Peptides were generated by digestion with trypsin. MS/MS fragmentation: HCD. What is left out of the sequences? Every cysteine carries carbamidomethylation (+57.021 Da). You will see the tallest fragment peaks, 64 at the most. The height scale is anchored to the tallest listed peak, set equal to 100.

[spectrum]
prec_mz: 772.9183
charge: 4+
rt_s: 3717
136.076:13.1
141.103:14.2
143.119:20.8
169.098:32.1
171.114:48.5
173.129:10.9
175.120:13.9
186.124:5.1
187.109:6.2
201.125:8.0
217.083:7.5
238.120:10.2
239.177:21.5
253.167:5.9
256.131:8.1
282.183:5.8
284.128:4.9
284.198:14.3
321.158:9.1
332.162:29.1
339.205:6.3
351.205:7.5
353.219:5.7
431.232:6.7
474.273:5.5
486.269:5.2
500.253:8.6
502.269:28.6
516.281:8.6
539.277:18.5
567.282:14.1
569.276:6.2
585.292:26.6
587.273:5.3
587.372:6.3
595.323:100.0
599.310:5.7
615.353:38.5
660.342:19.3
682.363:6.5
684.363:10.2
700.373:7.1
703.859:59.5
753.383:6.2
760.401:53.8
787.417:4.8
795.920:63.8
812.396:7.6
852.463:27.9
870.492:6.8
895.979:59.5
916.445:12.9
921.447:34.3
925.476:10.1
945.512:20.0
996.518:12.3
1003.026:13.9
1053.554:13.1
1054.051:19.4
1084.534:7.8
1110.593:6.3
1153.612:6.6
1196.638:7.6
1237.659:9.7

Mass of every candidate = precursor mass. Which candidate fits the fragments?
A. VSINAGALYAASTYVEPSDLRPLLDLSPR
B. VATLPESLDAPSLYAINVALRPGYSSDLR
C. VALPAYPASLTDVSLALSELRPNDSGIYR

The answer is C, VALPAYPASLTDVSLALSELRPNDSGIYR.

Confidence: 99%
Explained peaks: 136.076 is immonium Y; 141.103 is int(PA-28); 143.119 is a(2); 169.098 is int(PA); 171.114 is b(2); 173.129 is int(SL-28); 175.120 is y(1); 187.109 is int(VS); 201.125 is int(SL); 217.083 is int(TD); 238.120 is int(PAS-18); 256.131 is int(PAS); 282.183 is int(ALP); 284.198 is b(3); 321.158 is y(2)-17; 332.162 is int(PAY); 353.219 is int(ALPA); 486.269 is int(SELR); 500.253 is int(PAYPA); 539.277 is y(9)^2; 585.292 is int(PASLTD); 595.323 is y(5); 615.353 is b(6); 660.342 is y(11)^2; 703.859 is y(12)^2; 760.401 is y(13)^2; 795.920 is y(14)^2; 852.463 is y(15)^2; 895.979 is y(16)^2; 921.447 is y(8); 945.512 is y(17)^2; 1003.026 is y(18)^2; 1053.554 is y(19)^2; 1054.051 is y(19)^2+i; 1153.612 is y(21)^2; 1237.659 is y(23)^2